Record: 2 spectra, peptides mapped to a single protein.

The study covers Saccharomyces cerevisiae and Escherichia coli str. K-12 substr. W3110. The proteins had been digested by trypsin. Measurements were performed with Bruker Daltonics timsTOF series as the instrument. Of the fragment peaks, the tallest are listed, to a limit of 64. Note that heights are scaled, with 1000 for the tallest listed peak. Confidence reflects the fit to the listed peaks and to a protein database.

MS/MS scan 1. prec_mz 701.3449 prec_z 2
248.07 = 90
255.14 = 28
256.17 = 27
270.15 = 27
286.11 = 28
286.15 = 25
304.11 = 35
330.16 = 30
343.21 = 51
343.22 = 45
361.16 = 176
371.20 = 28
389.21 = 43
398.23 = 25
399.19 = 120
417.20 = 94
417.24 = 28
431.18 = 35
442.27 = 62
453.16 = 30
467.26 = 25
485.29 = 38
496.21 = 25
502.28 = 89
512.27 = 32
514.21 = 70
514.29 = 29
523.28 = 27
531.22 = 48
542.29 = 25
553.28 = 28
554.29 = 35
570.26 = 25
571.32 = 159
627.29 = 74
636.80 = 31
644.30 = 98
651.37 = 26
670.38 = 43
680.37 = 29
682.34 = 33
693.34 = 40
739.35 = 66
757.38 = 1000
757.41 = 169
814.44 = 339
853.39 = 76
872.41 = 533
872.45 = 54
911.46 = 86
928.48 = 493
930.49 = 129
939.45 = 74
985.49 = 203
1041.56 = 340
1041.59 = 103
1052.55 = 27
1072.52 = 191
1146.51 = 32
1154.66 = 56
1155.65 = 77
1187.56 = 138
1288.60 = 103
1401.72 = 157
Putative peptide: LTDSLDPNELER 0.99
Peak identities: 417.24 y(3); 757.38 y(6); 872.41 y(7); 985.49 y(8); 1072.52 y(9); 1187.56 y(10); 1288.60 y(11); 417.20 b(4); 286.15 y(2)-H2O; 399.19 b(4)-H2O; 512.27 b(5)-H2O; 627.29 b(6)-H2O; 304.11 int(TDS); 431.18 int(DSLD)

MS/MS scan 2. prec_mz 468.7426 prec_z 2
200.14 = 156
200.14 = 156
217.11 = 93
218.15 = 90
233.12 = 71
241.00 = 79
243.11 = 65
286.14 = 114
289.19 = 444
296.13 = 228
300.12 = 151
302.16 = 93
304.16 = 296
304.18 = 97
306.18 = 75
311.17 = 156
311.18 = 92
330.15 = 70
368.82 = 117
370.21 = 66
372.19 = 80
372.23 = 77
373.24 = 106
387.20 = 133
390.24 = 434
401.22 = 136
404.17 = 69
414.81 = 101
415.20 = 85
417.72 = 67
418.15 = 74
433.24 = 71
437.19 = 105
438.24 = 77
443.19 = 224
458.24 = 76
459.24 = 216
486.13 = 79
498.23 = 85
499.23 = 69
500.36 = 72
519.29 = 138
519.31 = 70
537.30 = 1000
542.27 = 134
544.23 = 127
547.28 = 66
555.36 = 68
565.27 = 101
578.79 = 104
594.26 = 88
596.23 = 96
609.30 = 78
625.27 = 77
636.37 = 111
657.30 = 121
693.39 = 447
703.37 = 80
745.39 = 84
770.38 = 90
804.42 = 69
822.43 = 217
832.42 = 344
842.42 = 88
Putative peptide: NEGVFTAAK 0.99
Peak identities: 218.15 y(2); 289.19 y(3); 390.24 y(4); 537.30 y(5); 636.37 y(6); 693.39 y(7); 822.43 y(8); 200.14 y(2)-H2O; 519.29 y(5)-H2O; 804.42 y(8)-H2O; 286.14 int(EGV); 304.16 int(GVF)

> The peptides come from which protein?
Dihydroorotase (pyrC, Q8X8N8, Escherichia coli).

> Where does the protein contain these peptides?
LTDSLDPNELER (81-92), NEGVFTAAK (95-103).

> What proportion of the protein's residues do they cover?
The sequence coverage is 21 of 348 residues, equal to 6%.